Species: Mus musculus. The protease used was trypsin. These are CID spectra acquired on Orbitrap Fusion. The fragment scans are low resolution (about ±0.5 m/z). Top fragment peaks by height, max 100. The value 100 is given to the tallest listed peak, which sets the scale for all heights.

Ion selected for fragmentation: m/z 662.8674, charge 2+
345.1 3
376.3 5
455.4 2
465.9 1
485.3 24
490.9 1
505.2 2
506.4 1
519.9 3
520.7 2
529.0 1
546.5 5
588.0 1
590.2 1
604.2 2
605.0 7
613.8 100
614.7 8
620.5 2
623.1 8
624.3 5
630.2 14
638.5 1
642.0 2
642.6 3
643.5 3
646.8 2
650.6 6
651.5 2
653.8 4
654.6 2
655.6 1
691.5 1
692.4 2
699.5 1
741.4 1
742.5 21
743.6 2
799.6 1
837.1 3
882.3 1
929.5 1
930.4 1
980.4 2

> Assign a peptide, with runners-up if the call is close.
[TMT6plex]-DAS[Phospho]PVGLK[TMT6plex] [99%]

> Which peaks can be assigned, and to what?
{"613.8": "precursor-H3PO4 2+", "485.3": "b3-H3PO4", "742.5": "y5", "376.3": "y1", "546.5": "y3", "653.8": "precursor-H2O 2+", "345.1": "b1", "743.6": "y5 isotope"}

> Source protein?
Voltage-dependent calcium channel gamma-4 subunit (Cacng4, Q9JJV4), residues 257 to 264.

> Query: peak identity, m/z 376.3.
The ion y1 gives the peak at m/z 376.3; it corresponds to the last residue (K), charge 1+.

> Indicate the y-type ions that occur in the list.
y1, y3 and y5.